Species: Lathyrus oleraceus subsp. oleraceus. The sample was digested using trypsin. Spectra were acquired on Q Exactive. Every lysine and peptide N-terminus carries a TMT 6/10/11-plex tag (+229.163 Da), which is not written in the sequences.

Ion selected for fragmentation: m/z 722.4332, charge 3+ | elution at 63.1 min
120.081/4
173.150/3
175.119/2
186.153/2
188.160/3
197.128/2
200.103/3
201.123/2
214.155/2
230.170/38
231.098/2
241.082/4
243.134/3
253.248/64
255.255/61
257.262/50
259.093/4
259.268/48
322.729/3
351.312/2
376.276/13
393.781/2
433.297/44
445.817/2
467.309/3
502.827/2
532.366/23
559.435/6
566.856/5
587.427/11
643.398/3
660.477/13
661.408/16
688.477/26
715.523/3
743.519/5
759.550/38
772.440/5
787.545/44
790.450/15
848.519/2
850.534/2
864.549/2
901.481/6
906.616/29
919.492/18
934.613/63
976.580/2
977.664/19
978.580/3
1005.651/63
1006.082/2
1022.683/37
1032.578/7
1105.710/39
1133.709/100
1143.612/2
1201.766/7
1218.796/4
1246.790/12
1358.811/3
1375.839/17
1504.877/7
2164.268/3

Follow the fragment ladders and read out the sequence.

The precursor is at m/z 722.4332, its charge is 3+, and its neutral mass is 2164.278 Da.

y fragments, read from the C-terminus, starting with one water and one proton (19.018):
y1 376.276: +357.258 = K(+229.16)
y2 433.297: +57.021 = G
y3 532.366: +99.069 = V
y4 661.408: +129.042 = E
y5 790.450: +129.042 = E
y6 919.492: +129.042 = E
y7 1032.578: +113.086 = L/I
MH+ - last y ion: 1132.71 = an unresolved gap

From the N-terminus, the b series, with one proton (1.007) as its origin:
b1 587.427: +586.420 = K(+229.16) with the terminal +229.16
b2 688.477: +101.050 = T
b3 787.545: +99.068 = V
b4 934.613: +147.068 = F
b5 1005.651: +71.038 = A
b6 1133.709: +128.058 = Q
b7 1246.790: +113.081 = L/I
b8 1375.839: +129.049 = E
b9 1504.877: +129.038 = E

We match the spectrum to KTVFAQIEEEVGK, calculated mass 2164.271 Da. Note that the steps do not separate L from I.

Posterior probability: 0.99
Marked peaks:
| m/z | ion |
|---|---|
| 120.08 | immonium F |
| 200.10 | internal-AQ |
| 201.12 | internal-TV |
| 230.17 | intact tag |
| 231.10 | internal-EE-CO |
| 241.08 | internal-EE-H2O |
| 243.13 | internal-IE |
| 259.09 | internal-EE |
| 376.28 | y1 |
| 433.30 | y2 |
| 532.37 | y3 |
| 559.44 | a1 |
| 587.43 | b1 |
| 643.40 | y4-H2O |
| 660.48 | a2 |
| 661.41 | y4 |
| 688.48 | b2 |
| 759.55 | a3 |
| 772.44 | y5-H2O |
| 787.55 | b3 |
| 790.45 | y5 |
| 901.48 | y6-H2O |
| 906.62 | a4 |
| 919.49 | y6 |
| 934.61 | b4 |
| 1005.65 | b5 |
| 1032.58 | y7 |
| 1105.71 | a6 |
| 1133.71 | b6 |
| 1143.61 | y8-NH3 |
| 1218.80 | a7 |
| 1246.79 | b7 |
| 1358.81 | b8-NH3 |
| 1375.84 | b8 |
| 1504.88 | b9 |